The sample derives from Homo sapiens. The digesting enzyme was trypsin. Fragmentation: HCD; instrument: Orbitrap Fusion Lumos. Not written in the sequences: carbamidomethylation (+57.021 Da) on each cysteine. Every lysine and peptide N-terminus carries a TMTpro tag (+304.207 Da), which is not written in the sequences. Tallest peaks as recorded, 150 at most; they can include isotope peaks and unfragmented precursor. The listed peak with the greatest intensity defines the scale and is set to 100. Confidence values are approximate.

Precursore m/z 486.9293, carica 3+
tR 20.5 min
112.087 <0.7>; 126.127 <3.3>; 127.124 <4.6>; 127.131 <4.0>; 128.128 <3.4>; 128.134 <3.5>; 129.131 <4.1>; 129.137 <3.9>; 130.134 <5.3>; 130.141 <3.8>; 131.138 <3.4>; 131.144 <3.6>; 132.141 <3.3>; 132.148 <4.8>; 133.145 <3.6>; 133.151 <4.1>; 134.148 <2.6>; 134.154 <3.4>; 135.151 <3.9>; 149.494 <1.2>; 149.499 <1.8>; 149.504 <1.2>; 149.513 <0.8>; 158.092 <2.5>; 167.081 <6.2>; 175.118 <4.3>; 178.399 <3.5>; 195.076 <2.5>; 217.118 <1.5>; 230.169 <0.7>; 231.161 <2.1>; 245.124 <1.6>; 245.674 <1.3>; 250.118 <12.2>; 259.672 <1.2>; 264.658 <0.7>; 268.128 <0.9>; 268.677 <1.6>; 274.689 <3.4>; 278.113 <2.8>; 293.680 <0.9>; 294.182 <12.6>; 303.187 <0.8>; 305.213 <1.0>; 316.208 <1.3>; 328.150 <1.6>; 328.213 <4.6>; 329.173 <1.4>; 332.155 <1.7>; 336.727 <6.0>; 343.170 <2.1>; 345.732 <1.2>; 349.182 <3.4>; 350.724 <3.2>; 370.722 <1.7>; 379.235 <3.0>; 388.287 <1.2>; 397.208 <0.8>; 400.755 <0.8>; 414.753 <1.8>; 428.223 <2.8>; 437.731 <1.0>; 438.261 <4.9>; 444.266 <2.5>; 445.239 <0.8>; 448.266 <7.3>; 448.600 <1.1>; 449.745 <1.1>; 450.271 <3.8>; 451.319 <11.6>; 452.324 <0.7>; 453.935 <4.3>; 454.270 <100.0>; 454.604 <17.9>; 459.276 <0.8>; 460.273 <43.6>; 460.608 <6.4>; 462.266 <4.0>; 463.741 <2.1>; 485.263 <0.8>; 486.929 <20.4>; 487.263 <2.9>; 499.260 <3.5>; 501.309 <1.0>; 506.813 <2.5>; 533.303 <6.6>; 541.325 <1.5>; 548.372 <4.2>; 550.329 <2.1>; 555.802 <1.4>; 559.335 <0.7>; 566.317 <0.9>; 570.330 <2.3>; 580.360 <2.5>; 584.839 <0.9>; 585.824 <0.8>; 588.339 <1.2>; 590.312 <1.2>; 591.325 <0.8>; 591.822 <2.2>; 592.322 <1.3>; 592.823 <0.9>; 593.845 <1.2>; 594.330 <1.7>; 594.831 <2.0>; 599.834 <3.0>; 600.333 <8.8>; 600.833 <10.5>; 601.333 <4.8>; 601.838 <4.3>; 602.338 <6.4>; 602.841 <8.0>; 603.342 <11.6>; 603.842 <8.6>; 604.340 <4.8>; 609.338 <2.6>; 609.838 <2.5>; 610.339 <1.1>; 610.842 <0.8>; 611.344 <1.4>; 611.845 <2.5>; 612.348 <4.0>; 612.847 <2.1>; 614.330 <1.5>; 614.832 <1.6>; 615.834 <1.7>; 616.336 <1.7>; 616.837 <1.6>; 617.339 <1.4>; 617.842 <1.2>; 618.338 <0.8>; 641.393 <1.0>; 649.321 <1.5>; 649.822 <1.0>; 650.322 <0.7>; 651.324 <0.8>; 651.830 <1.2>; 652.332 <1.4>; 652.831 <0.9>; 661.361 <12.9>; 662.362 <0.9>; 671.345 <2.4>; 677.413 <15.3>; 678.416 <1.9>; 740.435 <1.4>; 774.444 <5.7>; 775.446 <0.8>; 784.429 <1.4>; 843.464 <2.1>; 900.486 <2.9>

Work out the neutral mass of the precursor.
1457.766 Da, obtained as 3 × (m/z − 1.00728).

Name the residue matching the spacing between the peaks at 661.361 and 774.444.
Delta = 113.083; match: leucine or isoleucine (L/I) (residue mass 113.084).

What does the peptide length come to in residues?
It contains 11 residues.

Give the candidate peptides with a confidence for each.
RGS(+79.97)IGAALSSR
Assignment confidence: 0.99

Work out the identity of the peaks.
175.118 [y1] | 349.182 [y3] | 462.266 [y4] | 533.303 [y5] | 661.361 [y7] | 774.444 [y8] | 231.161 [b1++] | 259.672 [b2++] | 343.170 [b3++] | 428.223 [b5++] | 463.741 [b6++] | 499.260 [b7++] | 555.802 [b8++] | 158.092 [y1-NH3] | 245.124 [y2-NH3] | 332.155 [y3-NH3] | 445.239 [y4-NH3] | 843.464 [y9-H3PO4] | 900.486 [y10-H3PO4] | 501.309 [b2-NH3] | 294.182 [b3-H3PO4++] | 350.724 [b4-H3PO4++] | 379.235 [b5-H3PO4++] | 414.753 [b6-H3PO4++] | 450.271 [b7-H3PO4++] | 506.813 [b8-H3PO4++] | 550.329 [b9-H3PO4++] | 590.312 [b9-H2O++] | 593.845 [b10-H3PO4++] | 454.270 [precursor-H3PO4+++] | 486.929 [precursor+++] | 112.087 [imm(R-NH3)] | 305.213 [cleaved tag] | 126.127 [reporter ion] | 127.124 [reporter ion] | 127.131 [reporter ion] | 128.128 [reporter ion] | 128.134 [reporter ion] | 129.131 [reporter ion] | 129.137 [reporter ion] | 130.134 [reporter ion] | 130.141 [reporter ion] | 131.138 [reporter ion] | 131.144 [reporter ion] | 132.141 [reporter ion] | 132.148 [reporter ion] | 133.145 [reporter ion] | 133.151 [reporter ion] | 134.148 [reporter ion] | 134.154 [reporter ion] | 135.151 [reporter ion] | 454.604 [precursor-H3PO4+++ iso1] | 487.263 [precursor+++ iso1] | 662.362 [y7 iso1] | 775.446 [y8 iso1]

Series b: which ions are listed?
b1, b2, b3, b5, b6, b7 and b8.

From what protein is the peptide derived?
Zinc finger protein 839 (ZNF839, A8K0R7), residues 572 to 582.